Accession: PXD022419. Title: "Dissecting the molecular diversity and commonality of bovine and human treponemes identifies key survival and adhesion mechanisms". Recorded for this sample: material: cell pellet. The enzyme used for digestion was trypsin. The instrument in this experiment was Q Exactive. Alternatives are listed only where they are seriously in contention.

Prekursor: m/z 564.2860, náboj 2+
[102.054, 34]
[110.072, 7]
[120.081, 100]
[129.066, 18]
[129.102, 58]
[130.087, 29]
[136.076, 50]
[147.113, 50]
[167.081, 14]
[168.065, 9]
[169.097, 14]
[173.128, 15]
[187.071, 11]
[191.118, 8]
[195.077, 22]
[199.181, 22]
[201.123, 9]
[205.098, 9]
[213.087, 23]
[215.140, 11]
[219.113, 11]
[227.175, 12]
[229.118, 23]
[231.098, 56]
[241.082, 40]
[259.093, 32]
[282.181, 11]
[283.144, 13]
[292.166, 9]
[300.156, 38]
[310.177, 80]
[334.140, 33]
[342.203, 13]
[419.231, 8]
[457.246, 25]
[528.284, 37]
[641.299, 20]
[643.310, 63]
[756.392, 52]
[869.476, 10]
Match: EEIIDAFYK - 99%
Elemental formula: C53H78N10O17
Share of listed intensity explained: 82%
Cleavages seen: 7 of 8
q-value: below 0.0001
Measured neutral mass: 1126.557 Da
Order not fixed by the main ion series: none
Annotated peaks:
- y1, 147.113
- y2, 310.177
- y3, 457.246
- y4, 528.284
- y5, 643.310
- y6, 756.392
- y7, 869.476
- b2, 259.093
- y1-H2O, 129.102
- y1-NH3, 130.087
- y2-H2O, 292.166
- b2-H2O, 241.082
- a1, 102.054
- a2, 231.098
- DA internal, 187.071
- AF-CO internal, 191.118
- II-CO internal, 199.181
- ID-CO internal, 201.123
- AF internal, 219.113
- II internal, 227.175
- ID internal, 229.118
- IDA internal, 300.156
- DAF internal, 334.140
- IID internal, 342.203
- imm(F), 120.081
- imm(Y), 136.076